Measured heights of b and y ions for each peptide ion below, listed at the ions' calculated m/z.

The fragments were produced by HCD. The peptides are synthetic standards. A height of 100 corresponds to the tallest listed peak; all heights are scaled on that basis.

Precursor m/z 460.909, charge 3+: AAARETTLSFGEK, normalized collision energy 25
143.081	13	b2
147.113	5	y1
276.155	2	y2
284.142	6	y5²⁺
300.659	2	b6²⁺
333.177	22	y3
340.684	5	y6²⁺
351.182	2	b7²⁺
451.241	3	b9²⁺
480.245	26	y4
499.262	1	b5
567.277	99	y5
584.304	2	y10²⁺
600.310	10	b6
619.822	100	y11²⁺
655.341	51	y12²⁺
680.361	35	y6
701.358	43	b7
781.409	8	y7
814.442	9	b8
901.474	2	b9

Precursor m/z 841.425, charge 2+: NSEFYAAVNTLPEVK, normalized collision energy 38
147.113	8	y1
202.082	47	b2
246.181	34	y2
331.125	41	b3
375.224	4	y3
472.277	100	y4
478.193	4	b4
585.361	8	y5
686.408	3	y6
800.451	7	y7
899.520	4	y8
970.557	5	y9
1041.594	5	y10
1204.657	2	y11

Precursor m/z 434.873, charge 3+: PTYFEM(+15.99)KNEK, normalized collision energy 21
147.113	8	y1
199.108	15	b2
276.155	1	y2
333.168	32	y5²⁺
362.171	4	b3
390.198	6	y3
397.689	2	y6²⁺
471.223	14	y7²⁺
509.239	6	b4
514.231	3	b8²⁺
518.293	6	y4
552.755	64	y8²⁺
578.753	8	b9²⁺
603.279	100	y9²⁺
638.282	10	b5
665.329	4	y5
794.371	4	y6
941.440	4	y7

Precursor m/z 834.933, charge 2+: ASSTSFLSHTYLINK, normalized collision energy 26
147.113	19	y1
159.076	6	b2
261.156	92	y2
347.156	4	b4
374.240	31	y3
434.188	6	b5
487.324	19	y4
544.809	3	y9²⁺
581.257	6	b6
591.775	3	b11²⁺
618.343	8	y10²⁺
648.317	5	b12²⁺
650.387	13	y5
661.859	19	y11²⁺
694.341	5	b7
712.383	14	y12²⁺
751.435	24	y6
755.899	25	y13²⁺
781.373	9	b8
799.415	12	y14²⁺
888.494	29	y7
975.526	100	y8
1019.479	13	b10
1088.610	33	y9
1182.543	16	b11
1235.678	24	y10
1295.627	40	b12
1322.710	23	y11
1408.711	48	b13
1423.758	3	y12
1522.754	9	b14

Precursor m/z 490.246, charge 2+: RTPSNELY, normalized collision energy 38
182.081	30	y1
258.156	9	b2
295.165	3	y2
343.167	4	b6²⁺
442.241	8	b4
556.284	43	b5
685.326	100	b6
798.410	7	b7

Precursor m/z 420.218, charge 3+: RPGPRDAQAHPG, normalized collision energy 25
173.092	50	y2
254.161	3	b2
340.185	3	b6²⁺
439.733	2	b8²⁺
475.252	11	b9²⁺
543.781	100	b10²⁺
551.773	3	y11²⁺

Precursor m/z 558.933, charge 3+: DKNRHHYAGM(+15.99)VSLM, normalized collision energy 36
150.058	94	y1
244.129	3	b2
263.142	29	y2
350.174	1	y3
394.699	8	b6²⁺
476.231	15	b7²⁺
511.749	14	b8²⁺
514.273	5	b4
540.260	63	b9²⁺
613.778	100	b10²⁺
651.332	9	b5
663.312	23	b11²⁺
706.828	22	b12²⁺
763.370	6	b13²⁺
788.391	8	b6
951.454	4	b7
1022.492	1	b8
1079.513	1	b9

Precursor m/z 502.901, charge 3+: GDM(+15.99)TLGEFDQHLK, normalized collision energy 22
147.113	6	y1
173.056	25	b2
260.197	5	y2
263.161	3	y4²⁺
320.091	19	b3
320.674	2	y5²⁺
394.208	20	y6²⁺
397.256	3	y3
421.139	6	b4
458.730	4	y7²⁺
487.241	72	y8²⁺
525.314	5	y4
534.223	5	b5
543.783	55	y9²⁺
591.244	2	b6
594.306	90	y10²⁺
640.341	12	y5
667.824	100	y11²⁺
720.287	4	b7
787.410	13	y6
916.452	3	y7
973.474	15	y8
1086.558	3	y9

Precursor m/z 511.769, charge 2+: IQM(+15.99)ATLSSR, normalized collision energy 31
175.119	8	y1
242.150	45	b2
262.151	4	y2
349.183	18	y3
389.185	12	b3
391.197	4	y7²⁺
455.227	24	y8²⁺
460.222	2	b4
462.267	25	y4
563.315	29	y5
634.352	55	y6
781.387	100	y7
909.446	8	y8

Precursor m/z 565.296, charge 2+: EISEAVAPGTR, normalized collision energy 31
175.119	8	y1
243.134	55	b2
330.166	13	b3
333.188	1	y3
336.195	1	y7²⁺
430.241	54	y4
459.209	4	b4
501.278	76	y5
530.246	5	b5
600.346	54	y6
629.314	2	b6
671.383	54	y7
800.426	19	y8
887.458	100	y9

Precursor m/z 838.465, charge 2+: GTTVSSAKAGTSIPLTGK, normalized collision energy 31
147.113	9	y1
204.134	23	y2
260.124	6	b3
305.182	43	y3
359.193	4	b4
418.266	7	y4
446.225	3	b5
481.251	2	b11²⁺
515.319	100	y5
533.257	2	b6
536.822	2	y11²⁺
604.294	4	b7
615.856	2	y13²⁺
628.403	5	y6
659.372	10	y14²⁺
708.906	6	y15²⁺
715.435	4	y7
732.389	3	b8
759.430	6	y16²⁺
803.426	17	b9
809.954	2	y17²⁺
816.483	4	y8
860.447	3	b10
873.504	15	y9
944.541	24	y10
961.495	2	b11
1048.527	4	b12
1072.636	12	y11
1161.611	19	b13
1230.705	9	y13
1317.737	15	y14
1371.748	3	b15

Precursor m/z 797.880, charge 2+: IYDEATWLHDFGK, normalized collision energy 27
147.113	9	y1
204.134	29	y2
277.155	45	b2
351.203	44	y3
392.182	42	b3
451.730	2	y7²⁺
466.230	41	y4
502.253	2	y8²⁺
521.224	19	b4
537.772	6	y9²⁺
565.269	2	b9²⁺
592.261	11	b5
602.293	22	y10²⁺
603.289	74	y5
622.783	1	b10²⁺
659.807	62	y11²⁺
693.309	8	b6
716.373	50	y6
741.338	80	y12²⁺
879.388	8	b7
902.452	61	y7
992.472	4	b8
1003.500	79	y8
1074.537	54	y9
1129.531	9	b9
1203.579	30	y10
1244.558	20	b10
1318.606	100	y11
1391.627	11	b11
1448.648	5	b12
1481.670	17	y12

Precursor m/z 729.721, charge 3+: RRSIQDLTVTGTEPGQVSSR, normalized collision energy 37
175.119	7	y1
262.151	2	y2
321.196	1	b5²⁺
349.183	3	y3
365.696	7	y7²⁺
378.709	67	b6²⁺
435.251	5	b7²⁺
448.251	3	y4
485.775	16	b8²⁺
535.309	5	b9²⁺
576.310	2	y5
585.833	4	b10²⁺
614.344	4	b11²⁺
633.331	6	y6
664.868	4	b12²⁺
729.389	21	b13²⁺
730.384	100	y7
756.411	3	b6
806.426	2	b15²⁺
859.427	5	y8
870.455	3	b16²⁺
960.474	4	y9
1017.496	14	y10
1118.544	15	y11
1217.612	5	y12
1318.660	2	y13
1431.744	6	y14